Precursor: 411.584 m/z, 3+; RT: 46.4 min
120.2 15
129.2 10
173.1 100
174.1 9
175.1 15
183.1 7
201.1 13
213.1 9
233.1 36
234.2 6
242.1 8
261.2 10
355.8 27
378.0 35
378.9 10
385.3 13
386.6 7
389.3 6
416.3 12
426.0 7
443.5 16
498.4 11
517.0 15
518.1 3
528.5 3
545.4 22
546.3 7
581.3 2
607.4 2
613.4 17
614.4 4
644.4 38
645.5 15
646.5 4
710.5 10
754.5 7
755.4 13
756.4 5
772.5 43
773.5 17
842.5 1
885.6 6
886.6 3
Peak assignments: {"a2": 173.1, "y6": 772.5, "y5": 644.4, "y4": 545.4, "y6 M+1": 773.5, "y7^2+": 443.5, "y1": 175.1, "immonium F": 120.2, "y5 M+1": 645.5, "y8^2+": 517.0, "y6-NH3": 755.4, "b2": 201.1, "y3": 416.3, "y6^2+": 386.6, "y6-H2O": 754.5, "b2-H2O": 183.1, "y4 M+1": 546.3, "y7": 885.6, "y6-NH3 M+1": 756.4, "y7 M+1": 886.6}
Potential peptides:
* SLFLQVEKLR, probability 99%
Mods: none; Monoisotopic mass: 1231.7289 Da; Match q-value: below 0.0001; Source protein: E3 ubiquitin-protein ligase TRIM71 (Trim71, Q1PSW8); Protein's organism: Mus musculus; Neutral mass: 1231.730 Da

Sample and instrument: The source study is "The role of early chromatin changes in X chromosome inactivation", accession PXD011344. The sample was sourced from Mus musculus. Experimental condition: strain: TX1072 female embryonic stem cell line or derived clone; material: embryonic stem cell nuclear extract; extract: anti-FLAG immunoprecipitation, on-bead digest. Peptides were generated by digestion with trypsin. Tandem mass spectra were obtained on Orbitrap Fusion by means of HCD fragmentation. The fragment scans are low resolution (about ±0.5 m/z).